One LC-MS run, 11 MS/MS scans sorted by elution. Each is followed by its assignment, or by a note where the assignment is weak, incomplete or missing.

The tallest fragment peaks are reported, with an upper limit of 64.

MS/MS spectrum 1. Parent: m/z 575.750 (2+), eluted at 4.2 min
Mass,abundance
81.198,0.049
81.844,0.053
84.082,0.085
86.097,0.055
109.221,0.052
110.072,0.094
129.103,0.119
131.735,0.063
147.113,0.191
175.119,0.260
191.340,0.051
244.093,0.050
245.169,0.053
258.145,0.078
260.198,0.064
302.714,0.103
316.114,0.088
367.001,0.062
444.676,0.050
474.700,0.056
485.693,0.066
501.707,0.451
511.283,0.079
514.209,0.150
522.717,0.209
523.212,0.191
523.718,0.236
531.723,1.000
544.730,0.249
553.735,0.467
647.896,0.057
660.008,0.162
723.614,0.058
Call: unidentified

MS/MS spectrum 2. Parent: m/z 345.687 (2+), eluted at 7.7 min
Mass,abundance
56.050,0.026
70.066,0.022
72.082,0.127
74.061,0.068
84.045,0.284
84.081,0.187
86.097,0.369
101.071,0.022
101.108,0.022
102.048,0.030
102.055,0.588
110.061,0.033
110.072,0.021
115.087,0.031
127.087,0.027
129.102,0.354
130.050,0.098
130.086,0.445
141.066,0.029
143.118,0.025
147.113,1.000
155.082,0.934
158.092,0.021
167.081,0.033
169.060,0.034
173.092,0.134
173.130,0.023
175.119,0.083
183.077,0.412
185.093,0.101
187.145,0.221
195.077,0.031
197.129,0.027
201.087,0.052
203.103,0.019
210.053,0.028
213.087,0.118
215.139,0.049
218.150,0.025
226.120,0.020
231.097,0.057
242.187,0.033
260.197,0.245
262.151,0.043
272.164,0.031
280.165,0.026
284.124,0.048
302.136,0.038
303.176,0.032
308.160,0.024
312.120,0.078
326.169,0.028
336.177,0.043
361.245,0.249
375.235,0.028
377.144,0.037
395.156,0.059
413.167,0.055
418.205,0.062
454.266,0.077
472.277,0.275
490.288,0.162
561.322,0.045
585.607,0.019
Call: no reliable match

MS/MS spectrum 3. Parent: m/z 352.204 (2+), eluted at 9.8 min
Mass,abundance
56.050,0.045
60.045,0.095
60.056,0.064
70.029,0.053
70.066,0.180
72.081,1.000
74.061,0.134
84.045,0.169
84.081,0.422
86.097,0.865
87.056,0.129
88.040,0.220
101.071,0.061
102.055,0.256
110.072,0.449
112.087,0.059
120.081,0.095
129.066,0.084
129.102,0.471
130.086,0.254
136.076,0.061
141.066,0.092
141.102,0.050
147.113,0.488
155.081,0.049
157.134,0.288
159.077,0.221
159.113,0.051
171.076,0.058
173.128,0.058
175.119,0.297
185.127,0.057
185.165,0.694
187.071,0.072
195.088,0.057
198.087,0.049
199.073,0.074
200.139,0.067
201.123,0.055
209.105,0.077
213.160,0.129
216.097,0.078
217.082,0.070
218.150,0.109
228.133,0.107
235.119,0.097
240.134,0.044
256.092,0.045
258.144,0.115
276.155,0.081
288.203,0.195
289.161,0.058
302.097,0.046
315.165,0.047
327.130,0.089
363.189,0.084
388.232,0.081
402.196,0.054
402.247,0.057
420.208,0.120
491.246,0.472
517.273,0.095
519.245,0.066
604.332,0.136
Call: VLAGSEK (0.95)
Peaks accounted for:
imm. S: 60.045
imm. V: 72.081
imm. E-18: 84.045
imm. K-17: 84.081
imm. L/I: 86.097
internal AG-28: 101.071
imm. E: 102.055
internal AG: 129.066
y1-18: 129.102
y1-17: 130.086
y1: 147.113
internal LA-28: 157.134
internal LA: 185.127
a2: 185.165
internal AGS-18: 198.087
internal SE-18: 199.073
b2: 213.160
internal AGS: 216.097
internal SE: 217.082
y2-18: 258.144
y2: 276.155
y3: 363.189
y4-18: 402.196
y4: 420.208
y5: 491.246
y6: 604.332

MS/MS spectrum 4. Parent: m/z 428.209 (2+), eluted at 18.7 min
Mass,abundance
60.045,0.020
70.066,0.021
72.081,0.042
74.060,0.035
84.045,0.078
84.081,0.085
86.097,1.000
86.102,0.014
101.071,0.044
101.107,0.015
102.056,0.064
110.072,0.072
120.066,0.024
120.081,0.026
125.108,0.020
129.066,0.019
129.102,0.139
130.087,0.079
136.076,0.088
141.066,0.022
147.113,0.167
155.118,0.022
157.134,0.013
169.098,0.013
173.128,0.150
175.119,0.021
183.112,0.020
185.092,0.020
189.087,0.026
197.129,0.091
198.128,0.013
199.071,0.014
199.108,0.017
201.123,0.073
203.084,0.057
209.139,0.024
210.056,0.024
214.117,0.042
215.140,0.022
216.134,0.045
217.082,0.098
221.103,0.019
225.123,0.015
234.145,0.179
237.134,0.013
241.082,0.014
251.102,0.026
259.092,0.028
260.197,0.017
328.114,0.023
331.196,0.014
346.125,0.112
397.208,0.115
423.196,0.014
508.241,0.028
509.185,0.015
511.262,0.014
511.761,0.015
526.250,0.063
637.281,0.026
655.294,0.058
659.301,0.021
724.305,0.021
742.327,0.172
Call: LSEEYSK (0.98)
Peaks accounted for:
imm. S: 60.045
imm. E-18: 84.045
imm. K-17: 84.081
imm. L/I: 86.097
imm. K: 101.107
imm. E: 102.056
y1-18: 129.102
y1-17: 130.087
imm. Y: 136.076
y1: 147.113
a2: 173.128
b2-18: 183.112
internal SE-28: 189.087
internal SE-18: 199.071
b2: 201.123
y2-18: 216.134
internal SE: 217.082
y2: 234.145
internal EE-18: 241.082
internal YS: 251.102
internal EE: 259.092
internal SEE-18: 328.114
internal SEE: 346.125
y3: 397.208
y4-18: 508.241
internal SEEY: 509.185
y4: 526.250
y5-18: 637.281
y5: 655.294
y6: 742.327

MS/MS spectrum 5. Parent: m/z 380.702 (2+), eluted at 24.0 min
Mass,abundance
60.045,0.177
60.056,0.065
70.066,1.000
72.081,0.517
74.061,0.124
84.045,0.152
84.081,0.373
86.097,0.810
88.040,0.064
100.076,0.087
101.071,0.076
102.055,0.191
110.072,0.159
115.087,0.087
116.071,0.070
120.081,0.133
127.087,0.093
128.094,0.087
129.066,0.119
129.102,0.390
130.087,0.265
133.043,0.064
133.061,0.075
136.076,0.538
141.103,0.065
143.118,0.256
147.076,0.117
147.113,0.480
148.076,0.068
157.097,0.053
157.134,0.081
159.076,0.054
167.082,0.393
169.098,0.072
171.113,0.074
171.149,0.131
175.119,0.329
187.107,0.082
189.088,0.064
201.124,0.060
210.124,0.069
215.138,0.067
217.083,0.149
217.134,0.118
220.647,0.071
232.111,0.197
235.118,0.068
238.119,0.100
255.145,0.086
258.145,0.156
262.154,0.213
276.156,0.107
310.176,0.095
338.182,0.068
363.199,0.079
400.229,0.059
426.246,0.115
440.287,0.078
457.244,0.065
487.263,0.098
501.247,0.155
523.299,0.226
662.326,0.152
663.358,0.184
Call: unassigned

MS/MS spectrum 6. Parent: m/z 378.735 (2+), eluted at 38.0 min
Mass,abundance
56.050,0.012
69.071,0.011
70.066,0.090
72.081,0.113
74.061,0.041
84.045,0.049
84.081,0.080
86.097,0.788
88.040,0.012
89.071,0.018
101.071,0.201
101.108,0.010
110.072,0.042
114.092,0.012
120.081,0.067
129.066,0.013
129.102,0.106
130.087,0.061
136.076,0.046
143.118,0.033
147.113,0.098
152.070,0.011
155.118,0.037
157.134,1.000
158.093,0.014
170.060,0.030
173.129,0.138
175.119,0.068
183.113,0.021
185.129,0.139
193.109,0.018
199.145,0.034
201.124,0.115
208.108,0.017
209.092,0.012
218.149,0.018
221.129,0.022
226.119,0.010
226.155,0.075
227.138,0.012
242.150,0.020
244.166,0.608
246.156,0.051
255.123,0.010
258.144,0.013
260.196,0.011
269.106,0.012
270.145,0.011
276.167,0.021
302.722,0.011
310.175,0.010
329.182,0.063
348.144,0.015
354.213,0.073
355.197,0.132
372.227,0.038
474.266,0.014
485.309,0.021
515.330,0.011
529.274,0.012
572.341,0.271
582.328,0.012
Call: AISIQPK (0.85); alternatively another sequence or form (0.15)
Peaks accounted for:
imm. P: 70.066
imm. Q-17: 84.045
imm. K-17: 84.081
imm. L/I: 86.097
imm. Q: 101.071
imm. K: 101.108
y1-18: 129.102
y1-17: 130.087
y1: 147.113
a2: 157.134
internal IS-28: 173.129
internal IS-18: 183.113
b2: 185.129
internal IS: 201.124
internal QP: 226.119
y2-18: 226.155
y2-17: 227.138
internal IQ: 242.150
y2: 244.166
internal SIQ: 329.182
y3-18: 354.213
y3-17: 355.197
y3: 372.227
y4: 485.309
y5: 572.341

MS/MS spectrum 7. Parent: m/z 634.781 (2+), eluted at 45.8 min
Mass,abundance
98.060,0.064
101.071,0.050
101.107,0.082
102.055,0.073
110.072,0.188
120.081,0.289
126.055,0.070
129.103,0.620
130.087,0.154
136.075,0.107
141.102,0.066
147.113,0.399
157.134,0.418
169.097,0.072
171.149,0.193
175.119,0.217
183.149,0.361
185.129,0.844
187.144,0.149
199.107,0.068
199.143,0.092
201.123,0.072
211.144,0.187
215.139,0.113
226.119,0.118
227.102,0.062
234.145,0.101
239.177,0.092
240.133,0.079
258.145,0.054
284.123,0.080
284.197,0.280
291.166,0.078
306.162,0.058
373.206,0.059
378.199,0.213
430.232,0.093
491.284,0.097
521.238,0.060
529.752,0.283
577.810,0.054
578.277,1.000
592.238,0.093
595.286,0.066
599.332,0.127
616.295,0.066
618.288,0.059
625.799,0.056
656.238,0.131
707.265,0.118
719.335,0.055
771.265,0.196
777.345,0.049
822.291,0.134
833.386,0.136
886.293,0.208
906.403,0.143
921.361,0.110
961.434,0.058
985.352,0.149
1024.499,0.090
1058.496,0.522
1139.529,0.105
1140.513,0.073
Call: no peptide assigned
Several fragments fit a peptide of similar m/z: LPPQNTGMGPEK, 2+, precursor 634.82. Ions: y1 147.113, b2 211.144, y3 373.206, y4 430.232, y6 618.288, y7 719.335, y8 833.386, y10 1058.496

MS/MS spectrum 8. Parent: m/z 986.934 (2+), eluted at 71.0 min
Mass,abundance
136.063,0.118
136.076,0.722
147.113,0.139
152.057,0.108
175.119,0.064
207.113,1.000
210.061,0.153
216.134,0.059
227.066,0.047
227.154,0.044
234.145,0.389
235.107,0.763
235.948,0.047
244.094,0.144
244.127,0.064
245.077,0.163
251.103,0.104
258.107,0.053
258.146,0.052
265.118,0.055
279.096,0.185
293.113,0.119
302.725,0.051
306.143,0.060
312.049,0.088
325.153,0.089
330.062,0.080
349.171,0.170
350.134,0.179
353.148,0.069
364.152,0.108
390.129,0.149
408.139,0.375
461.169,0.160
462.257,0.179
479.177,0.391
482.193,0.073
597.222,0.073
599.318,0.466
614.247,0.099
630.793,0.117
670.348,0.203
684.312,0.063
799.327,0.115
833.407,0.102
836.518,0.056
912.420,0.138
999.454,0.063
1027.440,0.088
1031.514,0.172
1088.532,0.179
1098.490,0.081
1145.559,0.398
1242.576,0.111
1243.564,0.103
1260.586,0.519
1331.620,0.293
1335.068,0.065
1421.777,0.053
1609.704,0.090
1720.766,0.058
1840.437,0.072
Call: unknown

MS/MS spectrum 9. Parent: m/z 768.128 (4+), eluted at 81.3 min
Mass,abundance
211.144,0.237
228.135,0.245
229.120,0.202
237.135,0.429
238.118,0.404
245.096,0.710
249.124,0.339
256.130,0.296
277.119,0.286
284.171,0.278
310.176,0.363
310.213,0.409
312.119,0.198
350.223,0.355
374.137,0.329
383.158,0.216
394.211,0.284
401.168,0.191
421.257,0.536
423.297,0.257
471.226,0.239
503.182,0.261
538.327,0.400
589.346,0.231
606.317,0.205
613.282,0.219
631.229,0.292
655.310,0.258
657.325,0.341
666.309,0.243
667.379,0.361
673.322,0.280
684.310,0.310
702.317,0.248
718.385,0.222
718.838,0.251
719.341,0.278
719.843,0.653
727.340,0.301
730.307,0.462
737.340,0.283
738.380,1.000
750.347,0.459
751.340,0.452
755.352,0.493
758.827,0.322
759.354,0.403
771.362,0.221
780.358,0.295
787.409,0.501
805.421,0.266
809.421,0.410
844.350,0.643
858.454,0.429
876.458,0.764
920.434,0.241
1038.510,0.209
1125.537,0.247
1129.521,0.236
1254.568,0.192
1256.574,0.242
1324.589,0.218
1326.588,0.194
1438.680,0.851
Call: unknown

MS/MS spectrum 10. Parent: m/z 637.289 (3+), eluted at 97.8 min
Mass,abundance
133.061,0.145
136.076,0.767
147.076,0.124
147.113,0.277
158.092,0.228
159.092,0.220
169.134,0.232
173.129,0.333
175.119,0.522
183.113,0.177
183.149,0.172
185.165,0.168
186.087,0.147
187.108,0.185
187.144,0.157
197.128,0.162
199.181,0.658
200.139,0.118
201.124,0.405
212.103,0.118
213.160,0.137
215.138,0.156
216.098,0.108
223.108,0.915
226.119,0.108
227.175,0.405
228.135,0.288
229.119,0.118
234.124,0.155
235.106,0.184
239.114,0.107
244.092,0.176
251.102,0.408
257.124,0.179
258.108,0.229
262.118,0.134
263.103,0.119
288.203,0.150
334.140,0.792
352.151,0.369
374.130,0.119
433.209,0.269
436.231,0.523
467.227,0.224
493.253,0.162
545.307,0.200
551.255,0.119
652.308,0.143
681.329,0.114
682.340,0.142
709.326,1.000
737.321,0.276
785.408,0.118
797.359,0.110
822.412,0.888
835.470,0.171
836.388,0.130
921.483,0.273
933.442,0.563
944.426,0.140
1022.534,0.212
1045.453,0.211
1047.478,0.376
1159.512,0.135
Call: unassigned

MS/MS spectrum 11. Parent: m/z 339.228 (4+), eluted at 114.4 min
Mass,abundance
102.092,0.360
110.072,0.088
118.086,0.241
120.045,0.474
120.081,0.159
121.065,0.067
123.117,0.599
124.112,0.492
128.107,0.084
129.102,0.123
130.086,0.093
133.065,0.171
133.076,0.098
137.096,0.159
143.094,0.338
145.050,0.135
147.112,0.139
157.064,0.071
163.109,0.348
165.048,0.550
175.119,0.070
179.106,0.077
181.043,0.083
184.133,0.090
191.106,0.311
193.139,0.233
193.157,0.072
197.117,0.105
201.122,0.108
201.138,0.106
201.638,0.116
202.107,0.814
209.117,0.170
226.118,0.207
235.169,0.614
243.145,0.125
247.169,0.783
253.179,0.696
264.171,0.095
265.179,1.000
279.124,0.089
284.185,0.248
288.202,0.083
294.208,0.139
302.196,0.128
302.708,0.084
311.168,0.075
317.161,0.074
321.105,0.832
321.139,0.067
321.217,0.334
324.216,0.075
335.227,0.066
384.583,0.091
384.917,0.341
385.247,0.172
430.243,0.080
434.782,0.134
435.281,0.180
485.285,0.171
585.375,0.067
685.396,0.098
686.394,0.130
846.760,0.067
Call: unassigned

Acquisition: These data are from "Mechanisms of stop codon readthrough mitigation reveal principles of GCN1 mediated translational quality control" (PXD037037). The study's record names Caenorhabditis elegans and Homo sapiens. The peptides come from proteins digested with trypsin. Acquisition: HCD on Q Exactive HF.